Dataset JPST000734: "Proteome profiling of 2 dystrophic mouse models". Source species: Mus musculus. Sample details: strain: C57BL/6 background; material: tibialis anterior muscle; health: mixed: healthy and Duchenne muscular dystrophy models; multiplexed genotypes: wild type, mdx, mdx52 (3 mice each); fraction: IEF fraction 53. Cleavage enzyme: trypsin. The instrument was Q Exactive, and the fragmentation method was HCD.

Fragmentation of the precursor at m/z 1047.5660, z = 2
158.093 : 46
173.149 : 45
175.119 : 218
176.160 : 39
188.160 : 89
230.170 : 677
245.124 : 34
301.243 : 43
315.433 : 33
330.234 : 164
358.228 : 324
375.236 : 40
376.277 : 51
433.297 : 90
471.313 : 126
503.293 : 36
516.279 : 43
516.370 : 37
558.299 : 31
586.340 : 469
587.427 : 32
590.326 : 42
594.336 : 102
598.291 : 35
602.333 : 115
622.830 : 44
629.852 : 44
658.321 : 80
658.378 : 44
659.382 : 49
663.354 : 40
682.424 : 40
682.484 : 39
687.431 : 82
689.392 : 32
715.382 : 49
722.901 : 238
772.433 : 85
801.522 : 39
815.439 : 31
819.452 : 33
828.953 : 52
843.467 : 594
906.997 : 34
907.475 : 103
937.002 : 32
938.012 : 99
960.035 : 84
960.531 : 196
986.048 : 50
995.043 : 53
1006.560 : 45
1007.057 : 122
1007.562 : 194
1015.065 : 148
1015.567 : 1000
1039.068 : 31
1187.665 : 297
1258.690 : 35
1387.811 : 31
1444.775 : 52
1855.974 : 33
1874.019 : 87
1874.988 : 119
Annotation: 175.119 is y(1) +R, 375.236 is y(3) +LS, 503.293 is y(4) +Q, 590.326 is y(5) +S, 689.392 is y(6) +V, 907.475 is y(8) +AM[+15.9949], 358.228 is b(1) +[+229.1629]-Q, 471.313 is b(2) +L, 586.340 is b(3) +D, 715.382 is b(4) +E, 1187.665 is b(6) +K[+229.1629]D, 1258.690 is b(7) +A, 629.852 is b(7)²⁺, 158.093 is y(1)-NH3, 245.124 is y(2)-NH3, 772.433 is y(7)-CH4SO, 843.467 is y(8)-CH4SO, 330.234 is a(1), 1015.567 is parent-CH4SO²⁺, 602.333 is int. DEK[+229.1629], 230.170 is whole tag
Best candidate: [+229.1629]-QLDEK[+229.1629]DAM[+15.9949]VSQLSR
Estimated probability: 99%
Monoisotopic mass: 2093.1192 Da | Precursor mass error: -0.9 ppm | Intensity explained: 61% | Backbone bonds with an ion: 11 of 13 | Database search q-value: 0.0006